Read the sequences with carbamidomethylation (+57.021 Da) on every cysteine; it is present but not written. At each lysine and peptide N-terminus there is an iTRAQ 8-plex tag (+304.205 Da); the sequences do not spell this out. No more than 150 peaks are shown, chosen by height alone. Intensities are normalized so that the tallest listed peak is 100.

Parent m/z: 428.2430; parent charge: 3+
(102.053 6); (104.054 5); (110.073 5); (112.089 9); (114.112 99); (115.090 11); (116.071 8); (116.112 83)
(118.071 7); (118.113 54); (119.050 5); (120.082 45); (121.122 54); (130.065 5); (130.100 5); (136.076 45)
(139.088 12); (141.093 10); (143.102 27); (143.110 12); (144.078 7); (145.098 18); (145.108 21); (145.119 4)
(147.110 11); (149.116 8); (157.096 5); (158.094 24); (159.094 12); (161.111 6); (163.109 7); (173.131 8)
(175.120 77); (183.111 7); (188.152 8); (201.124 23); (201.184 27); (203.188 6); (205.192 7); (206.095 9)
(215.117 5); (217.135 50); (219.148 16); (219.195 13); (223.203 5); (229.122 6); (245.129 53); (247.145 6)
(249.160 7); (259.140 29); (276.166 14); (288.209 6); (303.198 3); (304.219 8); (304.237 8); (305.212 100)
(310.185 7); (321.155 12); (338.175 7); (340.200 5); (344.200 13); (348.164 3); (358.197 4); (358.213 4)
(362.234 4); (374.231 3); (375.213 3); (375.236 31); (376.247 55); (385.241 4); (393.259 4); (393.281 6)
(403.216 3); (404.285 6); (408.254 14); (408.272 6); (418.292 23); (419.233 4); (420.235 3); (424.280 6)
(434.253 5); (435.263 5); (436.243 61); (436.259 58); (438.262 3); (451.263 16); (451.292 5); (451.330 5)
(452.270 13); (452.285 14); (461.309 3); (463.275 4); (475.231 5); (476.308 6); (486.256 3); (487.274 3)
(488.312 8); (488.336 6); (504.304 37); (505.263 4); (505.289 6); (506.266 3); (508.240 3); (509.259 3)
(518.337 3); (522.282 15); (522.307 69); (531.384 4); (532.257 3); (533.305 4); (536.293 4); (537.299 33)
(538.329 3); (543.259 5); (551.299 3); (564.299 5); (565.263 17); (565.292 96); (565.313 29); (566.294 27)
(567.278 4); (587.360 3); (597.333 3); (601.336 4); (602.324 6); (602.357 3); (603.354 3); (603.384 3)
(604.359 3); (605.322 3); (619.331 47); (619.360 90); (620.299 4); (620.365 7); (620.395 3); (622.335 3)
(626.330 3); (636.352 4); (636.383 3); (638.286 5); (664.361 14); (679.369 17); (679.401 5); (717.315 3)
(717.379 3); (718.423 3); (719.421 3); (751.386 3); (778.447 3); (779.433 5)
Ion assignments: y1 +R at 175.120, y2 +T at 276.166, y3 +V at 375.236, y4 +F at 522.307, y5 +P at 619.360, y5^2+ at 310.185, y6 +V at 718.423, b1 +M at 436.259, b2 +E at 565.292, b3 +V at 664.361, y1-NH3 at 158.094, y2-NH3 at 259.140, y3-NH3 at 358.213, y4-H2O at 504.304, y4-NH3 at 505.289, y5-H2O at 601.336, y5-NH3 at 602.324, a1 at 408.254, a2 at 537.299, a3 at 636.383, int. VPF at 344.200, immonium M at 104.054, immonium R-NH3 at 112.089, whole tag at 305.212, reporter at 114.112, reporter at 116.112, reporter at 118.113, reporter at 121.122, b2 isotope at 566.294, y5 isotope at 620.365, y6 isotope at 719.421
Call: MEVPFVTR (99%)
Modifications: only the fixed ones
Chemical formula: C51[13C]7H95N14[15N]O15S
Calculated monoisotopic mass: 1281.7058 Da
Error: +1.1 ppm
Matched intensity: 48%
Backbone bonds with an ion: 7 of 7
From protein: Serpin domain-containing protein (NADK, A0ABI7ZJV3)
Location: 237-244
Species: Felis catus
Observed mass: 1281.707 Da
Residues the ladder does not order: none

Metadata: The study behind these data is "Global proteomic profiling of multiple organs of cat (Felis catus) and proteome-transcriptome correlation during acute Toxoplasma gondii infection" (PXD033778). Material from Felis catus was analysed. Experimental condition: time: 7 days post-infection. enzyme=trypsin. The experiment used TripleTOF 5600 as its mass spectrometer.